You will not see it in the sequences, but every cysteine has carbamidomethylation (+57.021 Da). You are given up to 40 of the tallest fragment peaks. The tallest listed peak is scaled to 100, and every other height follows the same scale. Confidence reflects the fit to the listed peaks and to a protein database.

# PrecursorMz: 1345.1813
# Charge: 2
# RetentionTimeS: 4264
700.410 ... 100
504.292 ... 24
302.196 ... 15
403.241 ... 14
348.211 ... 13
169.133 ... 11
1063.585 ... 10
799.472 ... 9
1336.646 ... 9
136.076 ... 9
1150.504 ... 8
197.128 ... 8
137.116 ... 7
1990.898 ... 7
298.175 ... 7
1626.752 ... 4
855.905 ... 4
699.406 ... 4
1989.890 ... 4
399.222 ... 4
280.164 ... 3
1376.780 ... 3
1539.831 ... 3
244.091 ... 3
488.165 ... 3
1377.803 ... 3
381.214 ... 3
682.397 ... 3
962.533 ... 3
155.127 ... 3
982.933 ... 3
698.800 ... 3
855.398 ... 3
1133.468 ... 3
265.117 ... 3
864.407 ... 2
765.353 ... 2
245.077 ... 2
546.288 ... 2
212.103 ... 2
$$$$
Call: NEDEDSPNK[+8.0142]LYTLVTYVPVTTFK[+8.0142]
Assignment confidence: very strong, 99%
Alternative assignments: none close
Modifications: a heavy SILAC label on K9 and a heavy SILAC label on K23
Molecular formula: C109[13C]12H185N23[15N]4O41
Calculated monoisotopic mass: 2688.3505 Da
Share of listed intensity explained: 92%
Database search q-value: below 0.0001
From protein: Large ribosomal subunit protein eL31 (RPL31, P62899)
Protein positions: 93-115
Measured neutral mass: 2688.348 Da
Stretches of unproven order: N1-E2, D3-E4, D5-L10, T12-V14, P18-V19
What each peak is: 700.410 y6 | 504.292 y4 | 302.196 y2 | 403.241 y3 | 348.211 internal PNK[+8.0142] | 169.133 internal VP-CO | 1063.585 y9 | 799.472 y7 | 1336.646 prec-NH3++ | 136.076 immonium Y | 1150.504 b10 | 197.128 internal VP | 137.116 y1-H2O | 298.175 internal PVT | 1626.752 b14 | 855.905 b15-NH3++ | 399.222 internal PVTT | 280.164 internal PVT-H2O | 1376.780 y12 | 1539.831 y13 | 244.091 b2 | 488.165 b4 | 682.397 y6-H2O | 962.533 y8 | 155.127 y1 | 698.800 b12-H2O++ | 855.398 b15-H2O++ | 1133.468 b10-NH3 | 265.117 internal YT | 864.407 b15++ | 245.077 internal ED | 546.288 internal PVTTF | 212.103 internal PN

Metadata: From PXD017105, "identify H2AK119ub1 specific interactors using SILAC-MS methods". The sample was obtained from Homo sapiens. Conditions of this sample: strain: HEK293T; material: nuclear extract pull-down; extract: mononucleosome pull-down, in-gel digest; bait: H2AK119ub1 mononucleosome and unmodified H2A mononucleosome mixed. Enzyme used for proteolysis: trypsin. Measured on Q Exactive (HCD).